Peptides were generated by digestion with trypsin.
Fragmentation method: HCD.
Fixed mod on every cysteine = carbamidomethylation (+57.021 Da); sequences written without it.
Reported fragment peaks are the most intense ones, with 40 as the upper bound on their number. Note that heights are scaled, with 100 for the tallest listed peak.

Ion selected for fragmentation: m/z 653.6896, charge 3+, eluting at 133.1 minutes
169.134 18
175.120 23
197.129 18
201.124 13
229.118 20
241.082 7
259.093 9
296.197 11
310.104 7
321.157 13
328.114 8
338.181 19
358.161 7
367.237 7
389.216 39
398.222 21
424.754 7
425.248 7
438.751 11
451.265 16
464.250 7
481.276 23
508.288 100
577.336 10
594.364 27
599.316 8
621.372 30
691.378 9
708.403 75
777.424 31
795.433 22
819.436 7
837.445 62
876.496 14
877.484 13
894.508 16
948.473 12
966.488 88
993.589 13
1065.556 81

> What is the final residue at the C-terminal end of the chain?
Arginine, R.

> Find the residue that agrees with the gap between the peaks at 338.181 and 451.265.
The difference is 113.084, which corresponds to leucine or isoleucine (L/I), residue mass 113.084.

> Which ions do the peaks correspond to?
y1 = 175.120, y2 = 338.181, y3 = 451.265, y4 = 508.288, y5 = 621.372, y7 = 837.445, y8 = 966.488, y9 = 1065.556, b2 = 197.129, b3 = 296.197, b4 = 367.237, b5 = 481.276, b6 = 594.364, b7 = 708.403, b8 = 795.433, b9 = 894.508, b10 = 993.589, y2-NH3 = 321.157, y7-H2O = 819.436, y8-H2O = 948.473, b5-NH3 = 464.250, b6-NH3 = 577.336, b7-NH3 = 691.378, b8-H2O = 777.424, b9-H2O = 876.496, b9-NH3 = 877.484, a2 = 169.134, internal SL = 201.124, internal VE = 229.118, internal EE-H2O = 241.082, internal EE = 259.093, internal VEE = 358.161

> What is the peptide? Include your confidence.
PVVANLNSVVEESLGLYR [very strong]

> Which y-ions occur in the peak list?
y1, y2, y3, y4, y5, y7, y8 and y9.

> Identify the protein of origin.
histidine kinase (B9G79_04175, A0A1Z3N5S2, Bdellovibrio bacteriovorus), residues 580 to 597 (not unique: other genes encoding it, 2).

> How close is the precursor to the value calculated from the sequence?
The calculated value is m/z 653.6897, and the resulting error is -0.2 ppm.

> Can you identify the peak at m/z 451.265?
The peak at m/z 451.265 is assigned to y3, which represents the last 3 residues (LYR), charge 1+.